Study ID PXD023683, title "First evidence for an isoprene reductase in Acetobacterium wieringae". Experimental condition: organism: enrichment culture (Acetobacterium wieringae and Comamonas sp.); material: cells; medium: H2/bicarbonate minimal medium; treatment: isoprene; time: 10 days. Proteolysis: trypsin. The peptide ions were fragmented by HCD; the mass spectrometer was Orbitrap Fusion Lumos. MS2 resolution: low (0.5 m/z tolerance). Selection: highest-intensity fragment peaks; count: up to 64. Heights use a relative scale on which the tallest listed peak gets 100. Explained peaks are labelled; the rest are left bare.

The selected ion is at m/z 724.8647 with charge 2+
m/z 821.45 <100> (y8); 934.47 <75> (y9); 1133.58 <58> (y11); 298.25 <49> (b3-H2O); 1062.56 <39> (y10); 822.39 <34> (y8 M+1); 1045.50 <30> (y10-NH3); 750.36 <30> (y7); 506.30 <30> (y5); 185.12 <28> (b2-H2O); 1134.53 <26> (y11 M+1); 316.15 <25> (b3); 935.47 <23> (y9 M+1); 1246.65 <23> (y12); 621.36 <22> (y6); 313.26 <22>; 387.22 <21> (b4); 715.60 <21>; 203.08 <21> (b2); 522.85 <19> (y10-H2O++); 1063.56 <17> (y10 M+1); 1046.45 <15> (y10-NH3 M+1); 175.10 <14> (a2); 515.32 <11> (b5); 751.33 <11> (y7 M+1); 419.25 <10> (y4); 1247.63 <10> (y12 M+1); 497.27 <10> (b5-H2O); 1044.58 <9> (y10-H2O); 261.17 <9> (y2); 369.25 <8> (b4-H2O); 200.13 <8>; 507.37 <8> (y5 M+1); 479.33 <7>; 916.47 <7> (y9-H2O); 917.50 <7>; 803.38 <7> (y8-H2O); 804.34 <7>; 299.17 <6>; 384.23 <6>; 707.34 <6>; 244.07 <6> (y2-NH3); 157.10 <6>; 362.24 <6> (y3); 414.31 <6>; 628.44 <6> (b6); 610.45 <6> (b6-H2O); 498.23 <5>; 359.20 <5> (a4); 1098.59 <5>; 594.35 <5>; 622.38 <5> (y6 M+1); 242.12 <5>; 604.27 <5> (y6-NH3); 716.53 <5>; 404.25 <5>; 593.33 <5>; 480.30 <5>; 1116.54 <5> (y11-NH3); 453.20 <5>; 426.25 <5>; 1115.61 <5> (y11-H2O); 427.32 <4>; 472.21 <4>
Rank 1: TTLAQIAEDSGTNK
Estimated probability: 0.99
Next best: none
Modified residues: none; Chemical formula: C59H101N17O25; Calculated mass: 1447.7155 Da; Matched intensity: 84%; Bonds covered: 11 of 13; Neutral mass: 1447.715 Da; Residues the ladder does not order: N13-K14